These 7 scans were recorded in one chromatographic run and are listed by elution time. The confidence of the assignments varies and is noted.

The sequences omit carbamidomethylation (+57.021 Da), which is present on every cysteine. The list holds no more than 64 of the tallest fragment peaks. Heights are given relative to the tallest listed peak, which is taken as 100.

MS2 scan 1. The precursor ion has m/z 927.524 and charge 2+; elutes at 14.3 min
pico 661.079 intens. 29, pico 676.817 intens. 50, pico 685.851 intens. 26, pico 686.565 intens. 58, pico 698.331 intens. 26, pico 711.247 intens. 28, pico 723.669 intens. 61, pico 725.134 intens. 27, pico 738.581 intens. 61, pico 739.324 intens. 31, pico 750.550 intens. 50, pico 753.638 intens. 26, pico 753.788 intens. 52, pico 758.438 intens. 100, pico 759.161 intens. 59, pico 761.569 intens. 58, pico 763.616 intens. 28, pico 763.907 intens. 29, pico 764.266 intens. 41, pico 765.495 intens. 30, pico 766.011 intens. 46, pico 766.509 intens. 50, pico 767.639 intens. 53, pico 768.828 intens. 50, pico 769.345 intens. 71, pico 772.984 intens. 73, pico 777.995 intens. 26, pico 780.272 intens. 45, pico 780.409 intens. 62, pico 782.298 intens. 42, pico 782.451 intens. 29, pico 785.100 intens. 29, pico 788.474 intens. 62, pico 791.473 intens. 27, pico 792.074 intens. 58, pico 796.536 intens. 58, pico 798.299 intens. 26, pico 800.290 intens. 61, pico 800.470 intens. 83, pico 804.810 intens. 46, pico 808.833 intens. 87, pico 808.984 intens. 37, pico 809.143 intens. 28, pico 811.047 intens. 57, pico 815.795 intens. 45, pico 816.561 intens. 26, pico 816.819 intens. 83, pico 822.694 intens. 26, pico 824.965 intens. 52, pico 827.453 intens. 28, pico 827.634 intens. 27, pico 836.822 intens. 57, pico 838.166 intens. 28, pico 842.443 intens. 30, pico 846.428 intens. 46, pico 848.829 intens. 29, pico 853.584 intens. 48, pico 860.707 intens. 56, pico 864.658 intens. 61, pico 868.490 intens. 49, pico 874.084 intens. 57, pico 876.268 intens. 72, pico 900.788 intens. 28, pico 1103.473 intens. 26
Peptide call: not identified
Neutral mass: 1853.033 Da

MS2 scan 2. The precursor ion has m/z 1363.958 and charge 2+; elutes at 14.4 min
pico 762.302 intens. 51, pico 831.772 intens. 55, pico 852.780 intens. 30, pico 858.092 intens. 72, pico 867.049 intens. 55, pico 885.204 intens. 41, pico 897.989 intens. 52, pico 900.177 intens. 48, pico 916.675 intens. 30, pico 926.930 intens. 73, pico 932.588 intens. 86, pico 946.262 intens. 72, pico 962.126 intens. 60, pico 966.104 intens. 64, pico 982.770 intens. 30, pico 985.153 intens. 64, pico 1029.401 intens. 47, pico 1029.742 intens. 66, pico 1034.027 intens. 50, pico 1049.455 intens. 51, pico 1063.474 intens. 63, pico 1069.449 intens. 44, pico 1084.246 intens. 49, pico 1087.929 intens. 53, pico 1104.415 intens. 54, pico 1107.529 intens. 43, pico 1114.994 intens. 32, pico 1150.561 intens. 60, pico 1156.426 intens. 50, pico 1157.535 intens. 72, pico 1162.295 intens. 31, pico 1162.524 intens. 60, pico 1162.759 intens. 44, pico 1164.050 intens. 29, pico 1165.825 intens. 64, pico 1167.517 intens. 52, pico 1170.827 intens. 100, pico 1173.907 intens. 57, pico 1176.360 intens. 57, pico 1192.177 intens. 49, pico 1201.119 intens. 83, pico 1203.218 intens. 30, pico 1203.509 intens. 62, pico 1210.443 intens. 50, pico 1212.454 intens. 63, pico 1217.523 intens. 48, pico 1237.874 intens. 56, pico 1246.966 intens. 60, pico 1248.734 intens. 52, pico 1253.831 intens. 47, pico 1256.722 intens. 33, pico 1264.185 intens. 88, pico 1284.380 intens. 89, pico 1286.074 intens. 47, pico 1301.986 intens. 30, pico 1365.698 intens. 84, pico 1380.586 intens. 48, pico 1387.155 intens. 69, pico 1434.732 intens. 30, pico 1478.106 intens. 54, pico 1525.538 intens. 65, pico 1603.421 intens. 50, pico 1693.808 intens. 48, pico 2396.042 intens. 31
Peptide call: not identified
Neutral mass: 2725.901 Da

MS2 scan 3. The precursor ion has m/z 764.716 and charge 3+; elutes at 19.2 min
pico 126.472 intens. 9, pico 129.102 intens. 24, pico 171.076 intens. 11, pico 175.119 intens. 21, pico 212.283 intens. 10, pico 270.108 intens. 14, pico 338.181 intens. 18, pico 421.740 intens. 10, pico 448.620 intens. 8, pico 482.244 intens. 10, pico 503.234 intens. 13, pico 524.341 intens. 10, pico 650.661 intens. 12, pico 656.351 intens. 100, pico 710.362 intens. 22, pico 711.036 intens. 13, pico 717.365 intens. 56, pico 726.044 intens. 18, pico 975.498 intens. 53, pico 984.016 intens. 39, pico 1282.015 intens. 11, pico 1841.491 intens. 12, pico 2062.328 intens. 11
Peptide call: unassigned
Neutral mass: 2291.126 Da

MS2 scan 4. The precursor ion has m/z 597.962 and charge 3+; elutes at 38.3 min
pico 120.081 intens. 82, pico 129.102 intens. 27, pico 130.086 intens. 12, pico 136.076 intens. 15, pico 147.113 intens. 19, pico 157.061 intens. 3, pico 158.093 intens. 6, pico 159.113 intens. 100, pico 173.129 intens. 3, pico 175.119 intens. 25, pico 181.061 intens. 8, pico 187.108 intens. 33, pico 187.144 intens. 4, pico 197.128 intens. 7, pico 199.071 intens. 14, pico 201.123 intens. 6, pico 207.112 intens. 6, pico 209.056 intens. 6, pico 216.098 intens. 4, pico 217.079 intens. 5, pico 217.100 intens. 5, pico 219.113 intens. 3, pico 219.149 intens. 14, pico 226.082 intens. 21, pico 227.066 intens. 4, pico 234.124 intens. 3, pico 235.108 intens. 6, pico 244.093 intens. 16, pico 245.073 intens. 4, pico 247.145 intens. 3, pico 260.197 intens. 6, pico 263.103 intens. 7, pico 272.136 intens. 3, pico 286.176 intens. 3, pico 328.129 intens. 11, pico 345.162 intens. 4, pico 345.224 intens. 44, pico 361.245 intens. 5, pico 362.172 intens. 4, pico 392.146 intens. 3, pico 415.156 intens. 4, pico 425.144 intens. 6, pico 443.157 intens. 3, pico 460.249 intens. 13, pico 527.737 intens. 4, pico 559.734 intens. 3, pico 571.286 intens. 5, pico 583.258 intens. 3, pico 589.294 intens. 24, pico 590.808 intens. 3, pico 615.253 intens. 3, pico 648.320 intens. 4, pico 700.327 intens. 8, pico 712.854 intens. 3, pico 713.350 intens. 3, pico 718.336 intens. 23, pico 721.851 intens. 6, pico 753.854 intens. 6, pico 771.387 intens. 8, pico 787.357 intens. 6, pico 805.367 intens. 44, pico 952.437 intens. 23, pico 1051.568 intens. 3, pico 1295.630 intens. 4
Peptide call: SVVFDEAENRM(ox)HTIK
ID confidence: 0.75
Lower-ranked matches: none found
Neutral mass: 1790.864 Da
Peaks accounted for:
pico 120.081 intens. 82 imm F, pico 129.102 intens. 27 y1-H2O, pico 130.086 intens. 12 y1-NH3, pico 136.076 intens. 15 n/a, pico 147.113 intens. 19 y1, pico 157.061 intens. 3 n/a, pico 158.093 intens. 6 n/a, pico 159.113 intens. 100 a2, pico 173.129 intens. 3 n/a, pico 175.119 intens. 25 n/a, pico 181.061 intens. 8 n/a, pico 187.108 intens. 33 b2, pico 187.144 intens. 4 n/a, pico 197.128 intens. 7 n/a, pico 199.071 intens. 14 n/a, pico 201.123 intens. 6 n/a, pico 207.112 intens. 6 n/a, pico 209.056 intens. 6 n/a, pico 216.098 intens. 4 n/a, pico 217.079 intens. 5 n/a, pico 217.100 intens. 5 n/a, pico 219.113 intens. 3 n/a, pico 219.149 intens. 14 n/a, pico 226.082 intens. 21 n/a, pico 227.066 intens. 4 n/a, pico 234.124 intens. 3 n/a, pico 235.108 intens. 6 n/a, pico 244.093 intens. 16 n/a, pico 245.073 intens. 4 n/a, pico 247.145 intens. 3 n/a, pico 260.197 intens. 6 y2, pico 263.103 intens. 7 n/a, pico 272.136 intens. 3 n/a, pico 286.176 intens. 3 b3, pico 328.129 intens. 11 n/a, pico 345.162 intens. 4 n/a, pico 345.224 intens. 44 n/a, pico 361.245 intens. 5 y3, pico 362.172 intens. 4 int(VFD), pico 392.146 intens. 3 int(FDE), pico 415.156 intens. 4 n/a, pico 425.144 intens. 6 n/a, pico 443.157 intens. 3 n/a, pico 460.249 intens. 13 n/a, pico 527.737 intens. 4 n/a, pico 559.734 intens. 3 n/a, pico 571.286 intens. 5 n/a, pico 583.258 intens. 3 n/a, pico 589.294 intens. 24 n/a, pico 590.808 intens. 3 n/a, pico 615.253 intens. 3 n/a, pico 648.320 intens. 4 n/a, pico 700.327 intens. 8 n/a, pico 712.854 intens. 3 n/a, pico 713.350 intens. 3 n/a, pico 718.336 intens. 23 n/a, pico 721.851 intens. 6 y12-CH4SO^2+, pico 753.854 intens. 6 y12^2+, pico 771.387 intens. 8 n/a, pico 787.357 intens. 6 n/a, pico 805.367 intens. 44 n/a, pico 952.437 intens. 23 n/a, pico 1051.568 intens. 3 y9-CH4SO, pico 1295.630 intens. 4 y11-CH4SO
Likely also present: ENFSEEDGIR (2+), giving 175.119 (y1) | 244.093 (b2) | 345.224 (y3) | 460.249 (y4) | 589.294 (y5) | 718.336 (y6) | 805.367 (y7) | 952.437 (y8)

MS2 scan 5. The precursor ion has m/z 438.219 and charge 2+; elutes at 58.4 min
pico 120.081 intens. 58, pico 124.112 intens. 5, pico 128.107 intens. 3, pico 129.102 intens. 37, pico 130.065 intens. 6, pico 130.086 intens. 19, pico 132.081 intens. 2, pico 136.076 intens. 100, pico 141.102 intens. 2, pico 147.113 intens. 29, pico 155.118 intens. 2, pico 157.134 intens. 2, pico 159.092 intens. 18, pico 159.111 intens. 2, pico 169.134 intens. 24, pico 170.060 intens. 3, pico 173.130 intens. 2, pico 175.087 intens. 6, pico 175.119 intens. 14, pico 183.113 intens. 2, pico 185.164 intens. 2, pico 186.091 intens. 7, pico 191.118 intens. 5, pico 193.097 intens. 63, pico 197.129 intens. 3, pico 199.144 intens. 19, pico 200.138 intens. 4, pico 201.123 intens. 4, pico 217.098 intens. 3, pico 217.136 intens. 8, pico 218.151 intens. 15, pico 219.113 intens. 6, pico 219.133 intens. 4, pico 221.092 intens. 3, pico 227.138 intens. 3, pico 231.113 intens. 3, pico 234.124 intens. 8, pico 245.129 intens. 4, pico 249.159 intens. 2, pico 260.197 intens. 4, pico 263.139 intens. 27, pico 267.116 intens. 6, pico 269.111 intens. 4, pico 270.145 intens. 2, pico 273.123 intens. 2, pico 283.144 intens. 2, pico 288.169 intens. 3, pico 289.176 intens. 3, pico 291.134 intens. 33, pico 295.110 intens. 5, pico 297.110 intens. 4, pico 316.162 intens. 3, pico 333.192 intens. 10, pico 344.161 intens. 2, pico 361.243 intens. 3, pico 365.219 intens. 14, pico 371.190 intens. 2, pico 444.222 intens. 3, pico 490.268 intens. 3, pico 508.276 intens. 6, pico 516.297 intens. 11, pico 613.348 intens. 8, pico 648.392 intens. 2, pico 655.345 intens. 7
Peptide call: unknown
Neutral mass: 874.423 Da

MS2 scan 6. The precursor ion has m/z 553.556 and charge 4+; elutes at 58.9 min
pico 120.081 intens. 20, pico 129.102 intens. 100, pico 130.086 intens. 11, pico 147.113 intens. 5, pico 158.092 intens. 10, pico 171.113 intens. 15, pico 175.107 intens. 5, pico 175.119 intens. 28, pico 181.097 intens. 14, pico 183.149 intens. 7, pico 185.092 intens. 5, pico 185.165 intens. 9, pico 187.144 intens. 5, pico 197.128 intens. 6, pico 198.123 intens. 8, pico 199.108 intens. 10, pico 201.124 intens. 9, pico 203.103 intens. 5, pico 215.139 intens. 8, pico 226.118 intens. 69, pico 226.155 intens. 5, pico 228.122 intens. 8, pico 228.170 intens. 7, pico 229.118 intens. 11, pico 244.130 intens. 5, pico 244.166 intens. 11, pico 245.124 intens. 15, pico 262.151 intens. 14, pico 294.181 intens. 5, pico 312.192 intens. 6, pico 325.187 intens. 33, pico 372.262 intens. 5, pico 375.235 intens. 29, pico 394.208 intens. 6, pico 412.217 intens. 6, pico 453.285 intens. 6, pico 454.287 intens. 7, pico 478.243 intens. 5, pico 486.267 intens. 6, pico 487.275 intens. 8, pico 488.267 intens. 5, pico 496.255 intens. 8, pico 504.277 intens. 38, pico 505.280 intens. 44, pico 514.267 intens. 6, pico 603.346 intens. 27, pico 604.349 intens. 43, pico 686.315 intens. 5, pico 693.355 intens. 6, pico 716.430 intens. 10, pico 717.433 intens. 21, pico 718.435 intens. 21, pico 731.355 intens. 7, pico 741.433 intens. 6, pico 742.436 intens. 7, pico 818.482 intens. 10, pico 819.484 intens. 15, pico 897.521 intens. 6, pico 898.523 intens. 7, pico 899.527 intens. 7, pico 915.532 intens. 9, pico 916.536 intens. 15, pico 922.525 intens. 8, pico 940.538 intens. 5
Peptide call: KTLDKLIQNAINGADEDKPK
ID confidence: 0.60
Lower-ranked matches: none found
Neutral mass: 2210.195 Da
Peaks accounted for:
pico 120.081 intens. 20 n/a, pico 129.102 intens. 100 y1-H2O, pico 130.086 intens. 11 y1-NH3, pico 147.113 intens. 5 y1, pico 158.092 intens. 10 n/a, pico 171.113 intens. 15 n/a, pico 175.107 intens. 5 n/a, pico 175.119 intens. 28 n/a, pico 181.097 intens. 14 n/a, pico 183.149 intens. 7 n/a, pico 185.092 intens. 5 n/a, pico 185.165 intens. 9 n/a, pico 187.144 intens. 5 n/a, pico 197.128 intens. 6 n/a, pico 198.123 intens. 8 n/a, pico 199.108 intens. 10 n/a, pico 201.124 intens. 9 n/a, pico 203.103 intens. 5 n/a, pico 215.139 intens. 8 n/a, pico 226.118 intens. 69 n/a, pico 226.155 intens. 5 y2-H2O, pico 228.122 intens. 8 n/a, pico 228.170 intens. 7 n/a, pico 229.118 intens. 11 n/a, pico 244.130 intens. 5 n/a, pico 244.166 intens. 11 y2, pico 245.124 intens. 15 n/a, pico 262.151 intens. 14 n/a, pico 294.181 intens. 5 n/a, pico 312.192 intens. 6 n/a, pico 325.187 intens. 33 n/a, pico 372.262 intens. 5 y3, pico 375.235 intens. 29 n/a, pico 394.208 intens. 6 n/a, pico 412.217 intens. 6 n/a, pico 453.285 intens. 6 n/a, pico 454.287 intens. 7 n/a, pico 478.243 intens. 5 n/a, pico 486.267 intens. 6 n/a, pico 487.275 intens. 8 n/a, pico 488.267 intens. 5 n/a, pico 496.255 intens. 8 n/a, pico 504.277 intens. 38 n/a, pico 505.280 intens. 44 n/a, pico 514.267 intens. 6 n/a, pico 603.346 intens. 27 n/a, pico 604.349 intens. 43 n/a, pico 686.315 intens. 5 n/a, pico 693.355 intens. 6 n/a, pico 716.430 intens. 10 n/a, pico 717.433 intens. 21 n/a, pico 718.435 intens. 21 n/a, pico 731.355 intens. 7 y6, pico 741.433 intens. 6 n/a, pico 742.436 intens. 7 n/a, pico 818.482 intens. 10 n/a, pico 819.484 intens. 15 n/a, pico 897.521 intens. 6 n/a, pico 898.523 intens. 7 n/a, pico 899.527 intens. 7 n/a, pico 915.532 intens. 9 n/a, pico 916.536 intens. 15 n/a, pico 922.525 intens. 8 n/a, pico 940.538 intens. 5 n/a
Likely also present: KVPQVSTPTLVEISR (3+), giving 175.119 (y1) | 228.170 (b2) | 262.151 (y2) | 375.235 (y3) | 453.285 (b4) | 504.277 (y4) | 603.346 (y5) | 716.430 (y6)

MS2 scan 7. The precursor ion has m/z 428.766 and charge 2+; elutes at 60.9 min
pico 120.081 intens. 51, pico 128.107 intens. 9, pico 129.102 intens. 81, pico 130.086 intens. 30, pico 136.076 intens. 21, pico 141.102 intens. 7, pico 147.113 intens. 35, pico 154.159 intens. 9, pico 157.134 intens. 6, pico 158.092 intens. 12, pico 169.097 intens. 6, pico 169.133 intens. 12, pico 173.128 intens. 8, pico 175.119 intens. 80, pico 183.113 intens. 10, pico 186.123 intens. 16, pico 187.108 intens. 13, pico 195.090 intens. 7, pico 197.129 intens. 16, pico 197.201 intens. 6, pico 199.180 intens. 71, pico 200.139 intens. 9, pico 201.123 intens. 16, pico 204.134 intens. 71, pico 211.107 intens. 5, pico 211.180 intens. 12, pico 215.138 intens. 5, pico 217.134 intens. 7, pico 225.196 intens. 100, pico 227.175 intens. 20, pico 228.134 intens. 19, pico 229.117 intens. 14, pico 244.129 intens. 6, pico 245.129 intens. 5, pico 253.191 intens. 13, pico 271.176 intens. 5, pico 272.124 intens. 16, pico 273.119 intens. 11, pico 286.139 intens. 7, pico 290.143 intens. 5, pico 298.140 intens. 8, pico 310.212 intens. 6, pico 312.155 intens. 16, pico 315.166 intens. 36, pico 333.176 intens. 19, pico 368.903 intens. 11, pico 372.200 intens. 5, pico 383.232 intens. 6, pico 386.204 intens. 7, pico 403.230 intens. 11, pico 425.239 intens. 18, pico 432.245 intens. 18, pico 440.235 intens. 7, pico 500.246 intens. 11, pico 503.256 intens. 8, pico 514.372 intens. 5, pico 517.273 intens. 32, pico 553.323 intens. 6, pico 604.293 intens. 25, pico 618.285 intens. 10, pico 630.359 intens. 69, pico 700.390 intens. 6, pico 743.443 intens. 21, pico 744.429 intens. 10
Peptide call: LLLNLDR
ID confidence: 0.98
Lower-ranked matches: none found
PTMs: none; Molecular formula: C38H69N11O11; Share of listed intensity explained: 29%; Bond coverage: 6 of 6; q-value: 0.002; Species: Treponema denticola; Neutral mass: 855.517 Da
Peaks accounted for:
pico 120.081 intens. 51 n/a, pico 128.107 intens. 9 n/a, pico 129.102 intens. 81 n/a, pico 130.086 intens. 30 n/a, pico 136.076 intens. 21 n/a, pico 141.102 intens. 7 n/a, pico 147.113 intens. 35 n/a, pico 154.159 intens. 9 n/a, pico 157.134 intens. 6 n/a, pico 158.092 intens. 12 y1-NH3, pico 169.097 intens. 6 n/a, pico 169.133 intens. 12 n/a, pico 173.128 intens. 8 n/a, pico 175.119 intens. 80 y1, pico 183.113 intens. 10 n/a, pico 186.123 intens. 16 n/a, pico 187.108 intens. 13 n/a, pico 195.090 intens. 7 n/a, pico 197.129 intens. 16 n/a, pico 197.201 intens. 6 n/a, pico 199.180 intens. 71 a2, pico 200.139 intens. 9 n/a, pico 201.123 intens. 16 n/a, pico 204.134 intens. 71 n/a, pico 211.107 intens. 5 n/a, pico 211.180 intens. 12 n/a, pico 215.138 intens. 5 n/a, pico 217.134 intens. 7 n/a, pico 225.196 intens. 100 n/a, pico 227.175 intens. 20 b2, pico 228.134 intens. 19 n/a, pico 229.117 intens. 14 n/a, pico 244.129 intens. 6 n/a, pico 245.129 intens. 5 n/a, pico 253.191 intens. 13 n/a, pico 271.176 intens. 5 n/a, pico 272.124 intens. 16 n/a, pico 273.119 intens. 11 y2-NH3, pico 286.139 intens. 7 n/a, pico 290.143 intens. 5 y2, pico 298.140 intens. 8 n/a, pico 310.212 intens. 6 n/a, pico 312.155 intens. 16 n/a, pico 315.166 intens. 36 n/a, pico 333.176 intens. 19 n/a, pico 368.903 intens. 11 n/a, pico 372.200 intens. 5 n/a, pico 383.232 intens. 6 n/a, pico 386.204 intens. 7 y3-NH3, pico 403.230 intens. 11 y3, pico 425.239 intens. 18 n/a, pico 432.245 intens. 18 n/a, pico 440.235 intens. 7 n/a, pico 500.246 intens. 11 y4-NH3, pico 503.256 intens. 8 n/a, pico 514.372 intens. 5 n/a, pico 517.273 intens. 32 y4, pico 553.323 intens. 6 n/a, pico 604.293 intens. 25 n/a, pico 618.285 intens. 10 n/a, pico 630.359 intens. 69 y5, pico 700.390 intens. 6 n/a, pico 743.443 intens. 21 y6, pico 744.429 intens. 10 n/a

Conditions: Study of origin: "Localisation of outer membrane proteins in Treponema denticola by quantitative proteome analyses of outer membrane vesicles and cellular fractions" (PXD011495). Sample origin: Treponema denticola ATCC 35405. Sample details: strain: ATCC 35405. Peptides were produced with trypsin as the protease. Instrument for these spectra: Q Exactive.